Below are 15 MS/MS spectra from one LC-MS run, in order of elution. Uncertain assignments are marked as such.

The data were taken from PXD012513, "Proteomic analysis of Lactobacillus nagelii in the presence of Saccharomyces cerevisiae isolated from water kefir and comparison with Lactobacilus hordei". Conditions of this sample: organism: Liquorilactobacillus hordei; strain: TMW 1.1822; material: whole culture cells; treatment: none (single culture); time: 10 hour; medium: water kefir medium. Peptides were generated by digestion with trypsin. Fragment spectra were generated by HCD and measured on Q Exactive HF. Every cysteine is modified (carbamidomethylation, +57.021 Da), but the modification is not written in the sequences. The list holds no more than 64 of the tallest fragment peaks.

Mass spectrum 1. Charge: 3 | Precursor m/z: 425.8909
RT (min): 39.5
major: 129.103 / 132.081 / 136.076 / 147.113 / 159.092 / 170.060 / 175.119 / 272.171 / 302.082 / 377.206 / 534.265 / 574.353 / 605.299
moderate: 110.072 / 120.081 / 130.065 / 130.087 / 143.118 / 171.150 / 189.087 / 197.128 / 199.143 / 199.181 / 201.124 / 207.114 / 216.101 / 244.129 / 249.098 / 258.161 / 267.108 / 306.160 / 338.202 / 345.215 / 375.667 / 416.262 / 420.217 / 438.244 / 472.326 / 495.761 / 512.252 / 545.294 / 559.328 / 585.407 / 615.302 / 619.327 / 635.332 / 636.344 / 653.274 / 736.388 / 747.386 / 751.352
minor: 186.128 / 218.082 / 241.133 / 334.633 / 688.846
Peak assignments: y(1) +K (147.113); y(3) +TE (377.206); y(5) +EL (619.327); y(6) +Q (747.386); y(7)^2+ +K (438.244); y(8)^2+ +D (495.761); y(9)^2+ +V (545.294); y(1)-H2O (129.103); y(1)-NH3 (130.087); b(4)-NH3 (512.252); a(2) (258.161); precursor-NH3^3+ (420.217); immonium W (159.092)
Proposed peptides:
1. WVDKQELTEK (99%)
Share of listed intensity explained: 28%
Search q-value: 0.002
Organism: Liquorilactobacillus nagelii
Precursor neutral mass: 1274.651 Da

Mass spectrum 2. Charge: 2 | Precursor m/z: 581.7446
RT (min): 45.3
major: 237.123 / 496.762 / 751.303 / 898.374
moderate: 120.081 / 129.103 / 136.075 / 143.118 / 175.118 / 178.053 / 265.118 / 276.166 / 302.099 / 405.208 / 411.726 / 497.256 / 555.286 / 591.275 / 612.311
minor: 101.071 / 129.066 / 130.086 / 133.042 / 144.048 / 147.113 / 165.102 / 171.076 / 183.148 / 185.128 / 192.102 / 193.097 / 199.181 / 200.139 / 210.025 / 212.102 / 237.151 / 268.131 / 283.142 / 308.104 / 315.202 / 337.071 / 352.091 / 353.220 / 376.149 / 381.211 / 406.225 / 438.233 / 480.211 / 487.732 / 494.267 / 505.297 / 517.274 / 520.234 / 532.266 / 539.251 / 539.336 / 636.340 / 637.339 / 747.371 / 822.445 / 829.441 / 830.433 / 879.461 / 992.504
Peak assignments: nothing assigned
Proposed peptides: no reliable match
Precursor neutral mass: 1161.475 Da

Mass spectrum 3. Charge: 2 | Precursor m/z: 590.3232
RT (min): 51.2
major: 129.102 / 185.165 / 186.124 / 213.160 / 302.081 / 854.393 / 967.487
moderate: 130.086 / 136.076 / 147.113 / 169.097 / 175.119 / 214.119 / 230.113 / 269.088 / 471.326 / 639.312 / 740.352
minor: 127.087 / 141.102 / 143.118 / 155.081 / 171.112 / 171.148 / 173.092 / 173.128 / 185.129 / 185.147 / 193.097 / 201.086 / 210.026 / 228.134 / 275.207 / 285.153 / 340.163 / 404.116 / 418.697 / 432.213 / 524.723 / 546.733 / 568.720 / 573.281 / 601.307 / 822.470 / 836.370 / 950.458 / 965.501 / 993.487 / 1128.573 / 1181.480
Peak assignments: y(1) +K (147.113); y(6) (639.312); y(7) +T (740.352); y(8) +N (854.393); y(9) +I (967.487); b(2) +LV (213.160); y(1)-H2O (129.102); y(1)-NH3 (130.086); y(8)-H2O^2+ (418.697); y(9)-NH3 (950.458); a(2) (185.165); IN internal (228.134); immonium Y (136.076)
Proposed peptides:
1. LVINTGNGTYK (90%)
Share of listed intensity explained: 54%
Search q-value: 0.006
Organism: Liquorilactobacillus hordei
Precursor neutral mass: 1178.632 Da

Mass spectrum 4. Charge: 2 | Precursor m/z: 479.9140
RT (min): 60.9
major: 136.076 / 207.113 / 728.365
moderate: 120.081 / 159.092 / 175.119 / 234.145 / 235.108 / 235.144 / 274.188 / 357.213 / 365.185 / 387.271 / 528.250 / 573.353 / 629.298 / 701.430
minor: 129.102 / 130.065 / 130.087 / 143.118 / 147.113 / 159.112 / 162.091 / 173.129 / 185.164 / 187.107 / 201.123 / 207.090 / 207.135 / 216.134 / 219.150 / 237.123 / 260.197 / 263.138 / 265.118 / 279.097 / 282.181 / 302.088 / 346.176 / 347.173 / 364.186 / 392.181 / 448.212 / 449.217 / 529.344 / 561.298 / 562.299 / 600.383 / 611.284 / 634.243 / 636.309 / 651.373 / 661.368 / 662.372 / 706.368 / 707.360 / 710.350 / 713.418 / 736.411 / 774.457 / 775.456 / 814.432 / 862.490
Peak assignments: nothing assigned
Proposed peptides: unassigned
Precursor neutral mass: 957.813 Da

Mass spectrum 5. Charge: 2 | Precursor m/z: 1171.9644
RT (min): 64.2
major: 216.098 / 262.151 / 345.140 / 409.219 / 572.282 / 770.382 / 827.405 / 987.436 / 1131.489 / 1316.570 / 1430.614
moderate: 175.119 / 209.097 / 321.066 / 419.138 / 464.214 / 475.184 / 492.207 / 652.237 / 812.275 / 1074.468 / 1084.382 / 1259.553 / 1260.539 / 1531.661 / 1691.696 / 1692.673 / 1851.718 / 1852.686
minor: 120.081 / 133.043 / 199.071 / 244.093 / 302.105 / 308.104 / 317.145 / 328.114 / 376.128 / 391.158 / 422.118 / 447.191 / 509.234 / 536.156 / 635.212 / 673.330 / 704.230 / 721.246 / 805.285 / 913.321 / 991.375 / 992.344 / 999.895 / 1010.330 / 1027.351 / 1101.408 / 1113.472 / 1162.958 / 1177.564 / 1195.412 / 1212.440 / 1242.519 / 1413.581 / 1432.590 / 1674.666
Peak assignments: nothing assigned
Proposed peptides: no confident match
Precursor neutral mass: 2341.914 Da

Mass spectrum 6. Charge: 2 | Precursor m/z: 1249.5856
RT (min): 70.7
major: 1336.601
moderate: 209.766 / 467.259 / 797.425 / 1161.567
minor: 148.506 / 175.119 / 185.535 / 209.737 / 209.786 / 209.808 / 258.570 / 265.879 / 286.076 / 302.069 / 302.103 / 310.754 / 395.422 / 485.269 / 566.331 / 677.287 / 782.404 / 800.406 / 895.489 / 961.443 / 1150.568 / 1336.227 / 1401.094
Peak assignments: nothing assigned
Proposed peptides: no reliable match
Precursor neutral mass: 2497.157 Da

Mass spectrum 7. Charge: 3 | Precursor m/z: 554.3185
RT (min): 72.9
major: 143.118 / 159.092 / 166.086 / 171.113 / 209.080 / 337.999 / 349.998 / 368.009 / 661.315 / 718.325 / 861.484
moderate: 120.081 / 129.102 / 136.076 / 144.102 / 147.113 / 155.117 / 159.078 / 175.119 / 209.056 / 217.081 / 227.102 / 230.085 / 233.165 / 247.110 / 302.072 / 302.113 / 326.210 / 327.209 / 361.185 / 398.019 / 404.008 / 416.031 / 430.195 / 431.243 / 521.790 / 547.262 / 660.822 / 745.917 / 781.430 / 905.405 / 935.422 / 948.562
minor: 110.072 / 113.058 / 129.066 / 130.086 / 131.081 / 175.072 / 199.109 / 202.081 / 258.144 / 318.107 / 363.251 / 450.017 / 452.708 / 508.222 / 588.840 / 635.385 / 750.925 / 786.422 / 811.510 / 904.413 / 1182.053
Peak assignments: y(1) +K (147.113); y(8) (811.510); y(9) +H (948.562); y(11)^2+ +EV (588.840); y(15)^2+ (745.917); y(16)^2+ +A (781.430); b(2) +VA (171.113); b(3) +S (258.144); y(1)-H2O (129.102); y(1)-NH3 (130.086); a(2) (143.118); immonium H (110.072)
Proposed peptides:
1. VASAGVEVHGLNPLAVK (80%)
Precursor neutral mass: 1659.934 Da

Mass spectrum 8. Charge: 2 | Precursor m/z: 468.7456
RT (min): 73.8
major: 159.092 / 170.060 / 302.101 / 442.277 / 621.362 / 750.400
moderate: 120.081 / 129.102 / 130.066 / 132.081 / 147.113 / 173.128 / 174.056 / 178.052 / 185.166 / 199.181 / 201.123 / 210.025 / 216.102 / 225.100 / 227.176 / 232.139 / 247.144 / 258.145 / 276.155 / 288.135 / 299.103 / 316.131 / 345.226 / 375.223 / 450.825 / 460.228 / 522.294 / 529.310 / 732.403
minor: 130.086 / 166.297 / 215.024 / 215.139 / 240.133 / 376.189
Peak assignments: nothing assigned
Proposed peptides: no confident match
Precursor neutral mass: 935.477 Da

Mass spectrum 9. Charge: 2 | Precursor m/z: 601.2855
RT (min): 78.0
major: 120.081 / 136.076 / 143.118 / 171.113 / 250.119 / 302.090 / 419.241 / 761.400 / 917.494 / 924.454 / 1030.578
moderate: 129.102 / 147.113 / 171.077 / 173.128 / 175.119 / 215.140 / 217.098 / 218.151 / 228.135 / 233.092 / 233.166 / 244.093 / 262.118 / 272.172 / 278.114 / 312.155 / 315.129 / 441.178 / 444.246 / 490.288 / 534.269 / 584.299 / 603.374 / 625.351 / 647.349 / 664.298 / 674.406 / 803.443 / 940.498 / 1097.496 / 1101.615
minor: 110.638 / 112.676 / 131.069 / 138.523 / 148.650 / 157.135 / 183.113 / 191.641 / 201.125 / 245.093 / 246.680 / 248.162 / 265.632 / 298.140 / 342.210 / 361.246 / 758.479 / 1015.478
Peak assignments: nothing assigned
Proposed peptides: no confident match
Precursor neutral mass: 1200.556 Da
A peptide near this m/z would explain some peaks: VAINEALELTK, charge 2, m/z 600.84; its peaks: y(1) (147.113); b(2) (171.113); y(2) (248.162); y(3) (361.246); y(4) (490.288); y(5) (603.374); y(6) (674.406); y(8) (917.494); y(9) (1030.578); y(10) (1101.615)

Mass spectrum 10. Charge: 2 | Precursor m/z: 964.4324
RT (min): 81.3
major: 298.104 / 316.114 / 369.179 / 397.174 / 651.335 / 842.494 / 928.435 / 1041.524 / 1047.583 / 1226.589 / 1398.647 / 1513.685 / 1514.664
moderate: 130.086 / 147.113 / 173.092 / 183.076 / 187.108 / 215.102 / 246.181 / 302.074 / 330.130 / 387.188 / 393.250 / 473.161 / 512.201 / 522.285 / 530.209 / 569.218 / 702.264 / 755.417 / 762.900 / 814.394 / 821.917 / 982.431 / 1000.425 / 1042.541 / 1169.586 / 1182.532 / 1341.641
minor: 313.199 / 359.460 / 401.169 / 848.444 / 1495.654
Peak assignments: nothing assigned
Proposed peptides: unidentified
Precursor neutral mass: 1926.850 Da

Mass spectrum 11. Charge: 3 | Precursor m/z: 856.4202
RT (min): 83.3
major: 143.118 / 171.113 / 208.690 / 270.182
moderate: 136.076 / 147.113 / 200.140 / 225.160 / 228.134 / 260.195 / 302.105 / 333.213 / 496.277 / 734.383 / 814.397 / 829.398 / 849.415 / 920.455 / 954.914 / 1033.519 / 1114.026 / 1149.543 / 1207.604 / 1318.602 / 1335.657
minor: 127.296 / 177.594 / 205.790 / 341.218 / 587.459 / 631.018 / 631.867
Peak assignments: y(1) +K (147.113); y(3) +SV (333.213); y(4) +Y (496.277); y(6) +TH (734.383); y(7) +D (849.415); y(8) +A (920.455); y(9) +L (1033.519); y(11) +SS (1207.604); y(12) +Q (1335.657); b(2) +AV (171.113); b(3) +V (270.182); b(4) +A (341.218); a(2) (143.118); VAG internal (228.134); immonium Y (136.076)
Proposed peptides:
1. AVVAGNFDEQSLQSSLADTHYSVK as its M+1 isotope (90%)
Share of listed intensity explained: 58%
Precursor neutral mass: 2566.239 Da (M+1 peak)

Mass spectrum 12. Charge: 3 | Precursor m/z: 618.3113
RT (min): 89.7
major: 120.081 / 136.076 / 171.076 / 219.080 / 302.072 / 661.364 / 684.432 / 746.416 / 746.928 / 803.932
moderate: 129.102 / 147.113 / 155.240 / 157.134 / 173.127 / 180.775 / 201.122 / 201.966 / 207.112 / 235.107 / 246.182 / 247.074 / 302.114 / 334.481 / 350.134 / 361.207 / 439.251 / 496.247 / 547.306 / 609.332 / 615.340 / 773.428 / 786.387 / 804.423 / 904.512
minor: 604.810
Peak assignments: y(4) (496.247); y(5) +L (609.332); y(10)^2+ (547.306); y(12)^2+ +ID (661.364); y(14)^2+ +GI (746.416); y(15)^2+ +D (803.932); b(2) +DM (247.074); a(2) (219.080); immonium Y (136.076)
Proposed peptides:
1. DMDGIIDRGGTILYSAR (90%)
Share of listed intensity explained: 42%
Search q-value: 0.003
Organism: Liquorilactobacillus hordei
Precursor neutral mass: 1851.912 Da

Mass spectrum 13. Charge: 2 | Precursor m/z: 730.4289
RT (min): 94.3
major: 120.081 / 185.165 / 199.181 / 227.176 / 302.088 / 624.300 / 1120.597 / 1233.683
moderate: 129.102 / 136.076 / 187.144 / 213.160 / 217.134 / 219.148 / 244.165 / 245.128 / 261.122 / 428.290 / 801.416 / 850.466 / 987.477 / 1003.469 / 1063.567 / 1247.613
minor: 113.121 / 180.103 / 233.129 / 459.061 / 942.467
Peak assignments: y(7) (850.466); y(10) +GGV (1063.567); y(11) +G (1120.597); y(12) +L (1233.683); b(2) +II (227.176); y(1)-H2O (129.102); a(2) (199.181); immonium F (120.081)
Proposed peptides:
1. IILGGGVTNEIFVK (90%)
Share of listed intensity explained: 49%
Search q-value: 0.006
Organism: Liquorilactobacillus hordei
Precursor neutral mass: 1458.843 Da

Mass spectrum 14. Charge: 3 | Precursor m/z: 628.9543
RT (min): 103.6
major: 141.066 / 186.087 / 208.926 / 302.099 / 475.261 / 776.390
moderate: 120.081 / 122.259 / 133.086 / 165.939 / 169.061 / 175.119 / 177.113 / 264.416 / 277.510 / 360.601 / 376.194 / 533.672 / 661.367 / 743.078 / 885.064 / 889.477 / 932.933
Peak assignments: nothing assigned
Proposed peptides: unassigned
Precursor neutral mass: 1883.841 Da

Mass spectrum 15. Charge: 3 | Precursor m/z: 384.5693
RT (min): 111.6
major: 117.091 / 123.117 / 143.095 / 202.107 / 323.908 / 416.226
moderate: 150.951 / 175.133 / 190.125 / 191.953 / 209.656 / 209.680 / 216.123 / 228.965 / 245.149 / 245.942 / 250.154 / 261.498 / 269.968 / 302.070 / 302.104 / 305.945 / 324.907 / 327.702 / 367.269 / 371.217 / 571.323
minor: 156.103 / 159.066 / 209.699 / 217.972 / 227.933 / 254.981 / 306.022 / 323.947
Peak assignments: nothing assigned
Proposed peptides: unassigned
Precursor neutral mass: 1150.686 Da